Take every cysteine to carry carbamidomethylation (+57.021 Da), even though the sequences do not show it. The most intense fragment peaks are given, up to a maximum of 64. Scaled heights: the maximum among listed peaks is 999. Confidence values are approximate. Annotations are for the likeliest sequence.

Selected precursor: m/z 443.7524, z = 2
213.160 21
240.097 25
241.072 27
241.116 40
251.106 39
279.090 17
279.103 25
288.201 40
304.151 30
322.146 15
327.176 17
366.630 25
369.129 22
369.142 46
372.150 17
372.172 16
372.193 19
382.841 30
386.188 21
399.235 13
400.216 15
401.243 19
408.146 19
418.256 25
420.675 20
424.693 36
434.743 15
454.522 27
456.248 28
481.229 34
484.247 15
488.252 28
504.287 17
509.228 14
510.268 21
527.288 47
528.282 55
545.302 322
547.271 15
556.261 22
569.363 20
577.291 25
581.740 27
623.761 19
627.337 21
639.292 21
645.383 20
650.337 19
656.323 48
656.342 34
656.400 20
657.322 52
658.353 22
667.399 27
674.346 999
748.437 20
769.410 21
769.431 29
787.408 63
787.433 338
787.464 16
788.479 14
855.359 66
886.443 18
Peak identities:
288.201 y2+ +LR
545.302 y4+ +QE
674.346 y5+ +E
787.433 y6+ +L
213.160 b2+ +VL
399.235 y3-H2O+
400.216 y3-NH3+
527.288 y4-H2O+
528.282 y4-NH3+
656.342 y5-H2O+
657.322 y5-NH3+
769.410 y6-H2O+
434.743 p-H2O++
Assignment: VLEQELR
P(correct): 99%
Runners-up: none close
Modifications: none; Monoisotopic mass: 885.4920 Da; Precursor error: -2.0 ppm; Share of listed intensity explained: 61%; Backbone bonds with an ion: 4 of 6; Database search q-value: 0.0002; Order not shown by the fragments: Q4-E5, L6-R7

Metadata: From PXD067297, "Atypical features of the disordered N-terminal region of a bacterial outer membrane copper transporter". The sample under study is from Caulobacter vibrioides NA1000. Sample details: strain: NA1000; medium: PYE. The peptides result from digestion with trypsin. Spectrometer: timsTOF Pro.